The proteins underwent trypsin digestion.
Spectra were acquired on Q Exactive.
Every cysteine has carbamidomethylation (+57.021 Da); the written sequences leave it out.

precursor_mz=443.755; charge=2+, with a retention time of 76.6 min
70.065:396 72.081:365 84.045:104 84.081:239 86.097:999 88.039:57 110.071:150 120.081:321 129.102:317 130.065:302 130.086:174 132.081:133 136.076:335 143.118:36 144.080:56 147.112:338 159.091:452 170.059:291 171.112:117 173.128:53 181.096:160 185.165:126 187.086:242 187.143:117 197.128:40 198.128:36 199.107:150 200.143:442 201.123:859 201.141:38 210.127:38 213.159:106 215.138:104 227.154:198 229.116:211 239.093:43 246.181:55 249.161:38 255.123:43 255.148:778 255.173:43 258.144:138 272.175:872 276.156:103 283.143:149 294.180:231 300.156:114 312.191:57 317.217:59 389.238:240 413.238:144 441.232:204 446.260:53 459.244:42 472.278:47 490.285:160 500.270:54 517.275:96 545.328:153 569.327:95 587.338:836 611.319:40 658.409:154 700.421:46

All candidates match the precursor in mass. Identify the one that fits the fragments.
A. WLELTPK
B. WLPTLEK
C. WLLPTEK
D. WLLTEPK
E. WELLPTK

B, i.e. WLPTLEK.

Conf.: very high, 99%
Marked peaks:
86.097  imm L/I
272.175  a2
587.338  y5
159.091  imm W
70.065  imm P
147.112  y1
129.102  y1-H2O
389.238  y3
84.081  imm K-NH3
294.180  internal-LPT-H2O
441.232  internal-PTLE
130.086  y1-NH3
490.285  y4
258.144  y2-H2O
84.045  imm E-H2O
276.156  y2
569.327  y5-H2O
312.191  internal-LPT
472.278  y4-H2O
700.421  y6